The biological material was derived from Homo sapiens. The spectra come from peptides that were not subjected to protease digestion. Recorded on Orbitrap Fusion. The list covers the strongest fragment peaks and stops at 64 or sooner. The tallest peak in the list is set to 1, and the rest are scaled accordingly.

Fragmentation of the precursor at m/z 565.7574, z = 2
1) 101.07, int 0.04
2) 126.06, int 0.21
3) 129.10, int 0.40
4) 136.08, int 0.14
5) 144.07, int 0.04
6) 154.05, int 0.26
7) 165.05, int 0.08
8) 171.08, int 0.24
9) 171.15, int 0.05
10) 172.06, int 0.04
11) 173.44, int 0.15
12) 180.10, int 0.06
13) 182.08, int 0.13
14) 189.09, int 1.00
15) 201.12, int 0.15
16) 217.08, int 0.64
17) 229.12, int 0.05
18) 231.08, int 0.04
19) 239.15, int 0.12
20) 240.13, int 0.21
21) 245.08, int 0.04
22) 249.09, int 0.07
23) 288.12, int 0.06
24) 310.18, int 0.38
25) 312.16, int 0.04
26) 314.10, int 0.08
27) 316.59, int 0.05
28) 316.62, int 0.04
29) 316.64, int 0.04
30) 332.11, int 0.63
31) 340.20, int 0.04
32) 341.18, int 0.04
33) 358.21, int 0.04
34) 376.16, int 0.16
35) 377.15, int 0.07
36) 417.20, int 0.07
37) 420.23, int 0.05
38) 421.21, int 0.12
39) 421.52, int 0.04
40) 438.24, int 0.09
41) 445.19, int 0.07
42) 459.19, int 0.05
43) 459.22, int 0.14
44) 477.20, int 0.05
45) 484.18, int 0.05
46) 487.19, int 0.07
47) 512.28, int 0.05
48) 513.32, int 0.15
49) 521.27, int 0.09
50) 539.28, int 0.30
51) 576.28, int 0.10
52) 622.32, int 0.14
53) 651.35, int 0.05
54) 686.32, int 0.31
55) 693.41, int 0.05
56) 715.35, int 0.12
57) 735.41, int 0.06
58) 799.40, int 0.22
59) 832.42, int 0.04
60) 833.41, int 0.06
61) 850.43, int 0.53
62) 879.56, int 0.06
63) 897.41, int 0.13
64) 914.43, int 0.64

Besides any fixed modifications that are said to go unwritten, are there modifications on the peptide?
Yes, specifically oxidation on M5.

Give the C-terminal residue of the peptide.
Tyrosine [Y].

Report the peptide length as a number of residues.
9 residues.

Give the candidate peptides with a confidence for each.
SEDLM[Oxidation]TQKY
Chance of being right: 0.99

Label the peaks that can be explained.
  182.08 y1
  310.18 y2
  438.24 y3
  539.28 y4
  686.32 y5
  799.40 y6
  914.43 y7
  217.08 b2
  332.11 b3
  445.19 b4
  420.23 y3-H2O
  421.21 y3-NH3
  521.27 y4-H2O
  622.32 y5-CH4SO
  735.41 y6-CH4SO
  850.43 y7-CH4SO
  897.41 y7-NH3
  314.10 b3-H2O
  189.09 a2
  417.20 a4
  201.12 internal DL-CO
  229.12 internal DL
  231.08 internal M[Oxidation]T-H2O
  245.08 internal ED
  249.09 internal M[Oxidation]T
  340.20 internal TQK-H2O
  358.21 internal TQK
  376.16 internal DLM[Oxidation]
  377.15 internal M[Oxidation]TQ
  477.20 internal DLM[Oxidation]T
  101.07 Imm-Q
  136.08 Imm-Y

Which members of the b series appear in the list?
b2, b3 and b4.

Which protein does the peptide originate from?
T-complex protein 11-like protein 1 (TCP11L1, Q9NUJ3), residues 272 to 280.